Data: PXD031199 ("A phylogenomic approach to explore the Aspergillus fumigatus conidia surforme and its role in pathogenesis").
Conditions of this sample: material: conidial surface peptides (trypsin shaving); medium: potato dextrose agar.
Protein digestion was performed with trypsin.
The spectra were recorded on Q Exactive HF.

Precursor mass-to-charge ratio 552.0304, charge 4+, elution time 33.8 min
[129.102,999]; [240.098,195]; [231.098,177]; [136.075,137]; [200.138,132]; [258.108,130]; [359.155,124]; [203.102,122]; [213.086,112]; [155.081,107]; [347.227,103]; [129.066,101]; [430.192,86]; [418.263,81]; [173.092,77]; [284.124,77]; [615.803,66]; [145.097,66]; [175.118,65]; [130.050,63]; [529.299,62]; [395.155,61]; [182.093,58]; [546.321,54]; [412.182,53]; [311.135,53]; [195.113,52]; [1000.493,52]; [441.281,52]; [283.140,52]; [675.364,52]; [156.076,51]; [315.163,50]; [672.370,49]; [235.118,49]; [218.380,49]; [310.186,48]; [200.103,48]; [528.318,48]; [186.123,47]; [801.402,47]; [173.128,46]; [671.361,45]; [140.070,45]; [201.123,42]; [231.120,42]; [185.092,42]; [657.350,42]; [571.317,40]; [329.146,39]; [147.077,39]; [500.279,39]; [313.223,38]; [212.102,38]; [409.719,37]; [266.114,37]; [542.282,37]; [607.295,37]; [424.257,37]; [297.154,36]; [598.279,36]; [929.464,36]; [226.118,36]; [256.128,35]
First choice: KGEGKATEQATEQATEQAKLS (prob. 99%)
Molecular formula: C90H153N27O37
Theoretical neutral mass: 2204.0921 Da
Mass error: +0.2 ppm
Order taken from the database: K1-G2, G4-K5, T11-E12, Q13-T15, K19-S21
Ion assignments: 347.227 = y3 +KLS | 418.263 = y4 +A | 546.321 = y5 +Q | 675.364 = y6 +E | 186.123 = b2 +KG | 315.163 = b3 +E | 500.279 = b5 +GK | 571.317 = b6 +A | 672.370 = b7 +T | 801.402 = b8 +E | 929.464 = b9 +Q | 1000.493 = b10 +A | 615.803 = b12++ +TE | 201.123 = y2-H2O | 529.299 = y5-NH3 | 657.350 = y6-H2O | 297.154 = b3-H2O | 311.135 = int(EQA-H2O) | 313.223 = int(AKL) | 329.146 = int(EQA) | 359.155 = int(TEQ) | 430.192 = int(ATEQ) | 441.281 = int(QAKL)